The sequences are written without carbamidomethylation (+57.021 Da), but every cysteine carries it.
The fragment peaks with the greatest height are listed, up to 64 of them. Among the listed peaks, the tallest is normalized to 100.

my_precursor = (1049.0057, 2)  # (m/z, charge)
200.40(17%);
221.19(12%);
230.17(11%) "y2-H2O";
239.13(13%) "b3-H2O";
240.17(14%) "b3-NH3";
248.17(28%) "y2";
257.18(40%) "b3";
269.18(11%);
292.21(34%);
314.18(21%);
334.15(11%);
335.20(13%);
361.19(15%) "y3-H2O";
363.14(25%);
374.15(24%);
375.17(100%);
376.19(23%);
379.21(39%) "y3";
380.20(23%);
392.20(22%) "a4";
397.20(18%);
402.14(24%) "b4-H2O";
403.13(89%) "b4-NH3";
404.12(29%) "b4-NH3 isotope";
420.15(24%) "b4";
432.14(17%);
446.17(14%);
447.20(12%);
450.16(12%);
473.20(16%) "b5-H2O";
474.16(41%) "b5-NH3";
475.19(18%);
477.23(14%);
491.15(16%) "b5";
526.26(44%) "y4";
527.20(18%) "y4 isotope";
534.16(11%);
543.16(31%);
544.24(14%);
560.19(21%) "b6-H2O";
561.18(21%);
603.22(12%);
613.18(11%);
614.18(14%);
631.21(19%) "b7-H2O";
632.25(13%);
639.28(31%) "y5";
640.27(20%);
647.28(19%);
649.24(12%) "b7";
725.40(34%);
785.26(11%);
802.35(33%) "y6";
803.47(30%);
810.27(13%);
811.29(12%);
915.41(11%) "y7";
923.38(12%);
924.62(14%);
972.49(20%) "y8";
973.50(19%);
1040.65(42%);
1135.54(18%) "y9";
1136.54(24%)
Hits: {"QAGYASAPTDYGLYLFMTK": "very high, 99%"}
Mods: none | Share of listed intensity explained: 45% | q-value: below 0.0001 | Protein match: Protein DinB (dinB, Q02886) | Residues: 150-168 | Observed mass: 2095.997 Da

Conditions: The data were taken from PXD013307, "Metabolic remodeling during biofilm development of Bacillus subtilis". The biological material was derived from Bacillus subtilis subsp. subtilis NCIB 3610 = ATCC 6051 = DSM 10. The protease here was trypsin. Fragmentation was done with HCD. Fragment masses are of low resolution, good to about 0.5 m/z.